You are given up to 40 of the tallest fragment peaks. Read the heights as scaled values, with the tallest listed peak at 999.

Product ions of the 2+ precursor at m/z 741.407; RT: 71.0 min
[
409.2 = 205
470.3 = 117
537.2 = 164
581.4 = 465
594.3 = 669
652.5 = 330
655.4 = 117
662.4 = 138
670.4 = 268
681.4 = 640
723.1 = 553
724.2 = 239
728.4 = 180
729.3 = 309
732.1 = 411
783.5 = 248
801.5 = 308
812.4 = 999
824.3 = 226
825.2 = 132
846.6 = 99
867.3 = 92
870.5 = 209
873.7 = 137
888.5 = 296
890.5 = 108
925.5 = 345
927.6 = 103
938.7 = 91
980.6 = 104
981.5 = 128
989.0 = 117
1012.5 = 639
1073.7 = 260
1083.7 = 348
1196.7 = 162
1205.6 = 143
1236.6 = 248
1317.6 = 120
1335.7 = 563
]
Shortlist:
1. TAILASLMSGQYVK (confident)
Matched intensity: 67% | From protein: Homoserine dehydrogenase (SAMN02745229_03844, A0A1M6F3M6) | Position in protein: 201-214 | Taxon: Butyrivibrio fibrisolvens
Fragment annotation: [(409.2, "y3"), (470.3, "b5"), (537.2, "y4"), (594.3, "y5"), (655.4, "y12(2+)"), (670.4, "b7"), (681.4, "y6"), (732.1, "parent-H2O(2+)"), (783.5, "b8-H2O"), (801.5, "b8"), (812.4, "y7"), (870.5, "b9-H2O"), (888.5, "b9"), (925.5, "y8"), (927.6, "b10-H2O"), (1012.5, "y9"), (1073.7, "b11"), (1083.7, "y10"), (1196.7, "y11"), (1236.6, "b12"), (1317.6, "b13-H2O"), (1335.7, "b13")]

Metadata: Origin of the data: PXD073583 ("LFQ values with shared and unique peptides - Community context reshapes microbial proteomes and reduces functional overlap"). Recorded for this sample: medium: YCFA medium. Peptides were generated by digestion with trypsin. MS/MS fragmentation: CID. Fragment masses are of low resolution, good to about 0.5 m/z.